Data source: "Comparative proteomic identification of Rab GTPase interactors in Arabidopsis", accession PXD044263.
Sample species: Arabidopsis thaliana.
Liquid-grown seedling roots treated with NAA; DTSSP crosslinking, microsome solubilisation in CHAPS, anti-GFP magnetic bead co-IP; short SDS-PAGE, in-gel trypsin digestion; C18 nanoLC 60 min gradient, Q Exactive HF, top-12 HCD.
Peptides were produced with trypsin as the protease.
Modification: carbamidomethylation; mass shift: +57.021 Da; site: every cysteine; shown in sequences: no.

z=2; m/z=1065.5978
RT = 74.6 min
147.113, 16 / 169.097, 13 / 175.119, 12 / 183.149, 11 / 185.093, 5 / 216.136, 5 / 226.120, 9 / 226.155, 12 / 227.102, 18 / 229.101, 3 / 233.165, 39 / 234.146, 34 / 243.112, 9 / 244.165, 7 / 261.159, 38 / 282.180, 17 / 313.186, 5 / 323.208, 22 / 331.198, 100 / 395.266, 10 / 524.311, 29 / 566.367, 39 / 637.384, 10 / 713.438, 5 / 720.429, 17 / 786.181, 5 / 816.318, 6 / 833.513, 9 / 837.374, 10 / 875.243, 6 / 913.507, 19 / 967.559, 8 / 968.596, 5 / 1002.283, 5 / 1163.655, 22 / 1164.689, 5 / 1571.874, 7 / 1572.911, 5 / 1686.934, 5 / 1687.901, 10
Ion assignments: y1 = 147.113; y2-H2O = 216.136; a2 = 233.165; y2 = 234.146; b2 = 261.159; int PAI = 282.180; y3-H2O = 313.186; y3 = 331.198; int PAIL = 395.266; int PAILE = 524.311
Match: FLVDSYNKPVPAILEIPSK, 0.90
Modifications: none | Elemental formula: C101H160N22O28 | Theoretical neutral mass: 2129.1772 Da | Error: +1.8 ppm | Cleavages seen: 4 of 18 | Organism: Arabidopsis thaliana | Stretches of unproven order: F1-L2, V3-I16